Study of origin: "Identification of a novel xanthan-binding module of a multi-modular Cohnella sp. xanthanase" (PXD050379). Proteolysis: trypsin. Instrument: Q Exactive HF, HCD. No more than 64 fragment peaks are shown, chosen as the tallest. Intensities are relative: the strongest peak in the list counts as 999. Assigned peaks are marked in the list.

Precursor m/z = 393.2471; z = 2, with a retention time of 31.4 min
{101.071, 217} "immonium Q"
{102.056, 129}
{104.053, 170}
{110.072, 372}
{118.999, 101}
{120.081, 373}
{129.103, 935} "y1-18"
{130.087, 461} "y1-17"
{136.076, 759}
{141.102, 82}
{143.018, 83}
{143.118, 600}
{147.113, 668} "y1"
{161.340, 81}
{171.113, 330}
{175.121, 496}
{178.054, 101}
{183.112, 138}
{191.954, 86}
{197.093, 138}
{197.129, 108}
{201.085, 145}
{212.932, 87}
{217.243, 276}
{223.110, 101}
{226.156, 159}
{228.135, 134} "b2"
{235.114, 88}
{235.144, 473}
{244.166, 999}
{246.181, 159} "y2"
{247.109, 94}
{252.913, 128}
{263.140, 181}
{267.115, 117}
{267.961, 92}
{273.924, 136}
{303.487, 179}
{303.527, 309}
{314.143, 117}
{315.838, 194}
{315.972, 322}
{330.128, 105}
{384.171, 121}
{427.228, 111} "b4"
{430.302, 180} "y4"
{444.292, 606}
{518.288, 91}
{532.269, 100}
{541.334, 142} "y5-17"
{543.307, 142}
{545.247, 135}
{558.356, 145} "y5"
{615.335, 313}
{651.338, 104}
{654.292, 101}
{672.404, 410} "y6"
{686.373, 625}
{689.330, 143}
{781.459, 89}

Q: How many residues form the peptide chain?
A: Length: 7 residues.

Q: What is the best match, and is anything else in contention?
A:
  LNQALVK [secure, 99%]

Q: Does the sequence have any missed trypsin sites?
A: Missed cleavages: none.

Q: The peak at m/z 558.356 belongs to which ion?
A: The peak at m/z 558.356 belongs to y5, i.e. the last 5 residues (QALVK), charge 1+.

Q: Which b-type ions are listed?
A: b2 and b4.